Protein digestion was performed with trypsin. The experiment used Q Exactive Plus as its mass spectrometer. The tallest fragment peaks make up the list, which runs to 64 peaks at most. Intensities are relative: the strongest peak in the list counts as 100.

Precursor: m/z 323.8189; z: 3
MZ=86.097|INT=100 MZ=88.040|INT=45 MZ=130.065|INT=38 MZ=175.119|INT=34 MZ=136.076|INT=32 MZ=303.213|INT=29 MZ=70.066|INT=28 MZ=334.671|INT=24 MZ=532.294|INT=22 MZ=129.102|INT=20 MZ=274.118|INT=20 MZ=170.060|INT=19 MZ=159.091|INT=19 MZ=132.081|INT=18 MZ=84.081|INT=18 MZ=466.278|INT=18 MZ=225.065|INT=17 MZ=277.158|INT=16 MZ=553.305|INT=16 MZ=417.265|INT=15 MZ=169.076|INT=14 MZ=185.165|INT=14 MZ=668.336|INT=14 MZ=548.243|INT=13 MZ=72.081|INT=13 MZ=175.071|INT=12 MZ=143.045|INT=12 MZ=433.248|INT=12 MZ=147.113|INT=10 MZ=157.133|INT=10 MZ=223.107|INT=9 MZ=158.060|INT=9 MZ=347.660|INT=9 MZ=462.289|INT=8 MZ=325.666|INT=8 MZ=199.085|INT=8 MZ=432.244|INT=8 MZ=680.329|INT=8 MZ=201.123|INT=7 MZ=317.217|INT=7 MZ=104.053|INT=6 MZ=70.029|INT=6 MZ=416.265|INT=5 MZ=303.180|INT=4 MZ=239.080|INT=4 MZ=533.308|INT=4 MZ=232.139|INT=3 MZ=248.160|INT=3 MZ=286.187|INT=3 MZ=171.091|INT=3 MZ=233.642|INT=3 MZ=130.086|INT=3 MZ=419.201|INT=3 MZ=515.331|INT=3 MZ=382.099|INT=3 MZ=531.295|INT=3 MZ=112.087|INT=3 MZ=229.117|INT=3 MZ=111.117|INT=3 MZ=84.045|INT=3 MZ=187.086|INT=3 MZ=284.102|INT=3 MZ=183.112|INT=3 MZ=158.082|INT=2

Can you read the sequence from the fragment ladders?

For the precursor at m/z 323.8189 in charge state 3+, the neutral mass is 968.435 Da.

y series, read from the C-terminus, starting from water plus a proton (19.018):
y1 175.119: +156.101 = R
y2 303.213: +128.094 = K
y3 466.278: +163.065 = Y
y4 553.305: +87.027 = S
y5 668.336: +115.031 = D
From the last y ion to the intact peptide (MH+): 301.11 = tentatively D + W, order unknown

That gives [301.11 Da]DSYKR; these steps do not settle the rest.

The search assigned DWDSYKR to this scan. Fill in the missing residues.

DW weighs 301.106, for the gap of 301.11.
The whole peptide comes to 968.435 Da, against 968.435 measured.

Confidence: near certain
Fragment assignments: 175.12: y1 | 303.21: y2 | 466.28: y3 | 233.64: y3^2 | 553.31: y4 | 277.16: y4^2 | 668.34: y5 | 334.67: y5^2 | 286.19: y2-NH3 | 325.67: y5-H2O^2 | 419.20: y6-NH3^2 | 284.10: b2-H2O | 88.04: a1 | 274.12: a2 | 84.08: imm(K-NH3) | 112.09: imm(R-NH3) | 136.08: imm(Y) | 159.09: imm(W)